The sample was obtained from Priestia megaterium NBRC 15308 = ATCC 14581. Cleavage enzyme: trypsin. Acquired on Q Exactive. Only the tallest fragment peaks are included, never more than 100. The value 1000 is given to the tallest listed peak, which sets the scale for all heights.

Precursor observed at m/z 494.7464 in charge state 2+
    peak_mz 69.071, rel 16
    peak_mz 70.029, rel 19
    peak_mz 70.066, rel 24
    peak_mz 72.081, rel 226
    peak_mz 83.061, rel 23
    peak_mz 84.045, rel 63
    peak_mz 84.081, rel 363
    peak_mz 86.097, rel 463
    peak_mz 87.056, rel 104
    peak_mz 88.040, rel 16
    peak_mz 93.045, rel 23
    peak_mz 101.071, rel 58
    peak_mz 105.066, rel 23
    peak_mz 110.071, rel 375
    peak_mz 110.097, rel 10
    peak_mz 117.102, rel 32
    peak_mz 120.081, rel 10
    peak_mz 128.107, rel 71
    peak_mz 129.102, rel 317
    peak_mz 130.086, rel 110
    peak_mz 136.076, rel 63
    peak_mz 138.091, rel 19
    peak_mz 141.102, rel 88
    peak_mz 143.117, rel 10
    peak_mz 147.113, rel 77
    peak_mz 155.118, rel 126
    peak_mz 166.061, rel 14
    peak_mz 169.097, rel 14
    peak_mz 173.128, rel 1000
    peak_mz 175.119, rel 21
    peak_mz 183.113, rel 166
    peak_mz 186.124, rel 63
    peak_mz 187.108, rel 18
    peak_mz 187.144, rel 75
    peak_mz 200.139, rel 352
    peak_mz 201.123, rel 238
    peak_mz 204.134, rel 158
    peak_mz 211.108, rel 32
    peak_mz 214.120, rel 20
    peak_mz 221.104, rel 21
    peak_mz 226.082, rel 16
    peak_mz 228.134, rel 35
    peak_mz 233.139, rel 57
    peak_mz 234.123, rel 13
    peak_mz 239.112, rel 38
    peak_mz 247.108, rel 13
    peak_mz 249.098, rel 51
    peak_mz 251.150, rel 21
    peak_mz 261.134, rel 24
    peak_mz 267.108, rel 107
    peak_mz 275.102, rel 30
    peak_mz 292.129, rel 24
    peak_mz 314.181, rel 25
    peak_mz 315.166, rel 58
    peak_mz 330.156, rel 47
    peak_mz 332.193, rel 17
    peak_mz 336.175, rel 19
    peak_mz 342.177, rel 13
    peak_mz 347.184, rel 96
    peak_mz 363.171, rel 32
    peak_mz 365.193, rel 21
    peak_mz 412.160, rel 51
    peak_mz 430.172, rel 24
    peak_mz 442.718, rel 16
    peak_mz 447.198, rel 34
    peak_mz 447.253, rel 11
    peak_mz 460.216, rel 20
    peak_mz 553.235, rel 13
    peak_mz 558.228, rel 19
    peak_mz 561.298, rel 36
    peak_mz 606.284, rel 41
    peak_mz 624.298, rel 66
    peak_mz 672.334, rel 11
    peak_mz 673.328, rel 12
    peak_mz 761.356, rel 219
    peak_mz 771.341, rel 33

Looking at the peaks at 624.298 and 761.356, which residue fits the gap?
They sit 137.058 apart, and that matches histidine (H) (residue mass 137.059).

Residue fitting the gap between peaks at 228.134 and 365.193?
Measured gap 137.059 versus residue mass 137.059: a match to histidine (H).

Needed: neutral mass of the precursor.
987.478 Da. Working: subtract the proton mass 1.00728 from the m/z, then multiply by 2.

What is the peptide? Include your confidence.
NIHEYQGK
Match probability: 0.99
Alternative assignments: n/a

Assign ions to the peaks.
y1 at 147.113; y2 at 204.134; y3 at 332.193; y5 at 624.298; y6 at 761.356; b2 at 228.134; b3 at 365.193; y1-H2O at 129.102; y1-NH3 at 130.086; y2-H2O at 186.124; y2-NH3 at 187.108; y3-H2O at 314.181; y3-NH3 at 315.166; y5-H2O at 606.284; b2-NH3 at 211.108; b3-H2O at 347.184; a1 at 87.056; a2 at 200.139; internal HEY-H2O at 412.160; internal HEY at 430.172; internal HEYQ at 558.228; imm(E-H2O) at 84.045; imm(K-NH3) at 84.081; imm(L/I) at 86.097; imm(Q) at 101.071; imm(H) at 110.071; imm(Y) at 136.076

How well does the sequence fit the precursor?
m/z calculated: 494.7460. Resulting error: +0.9 ppm.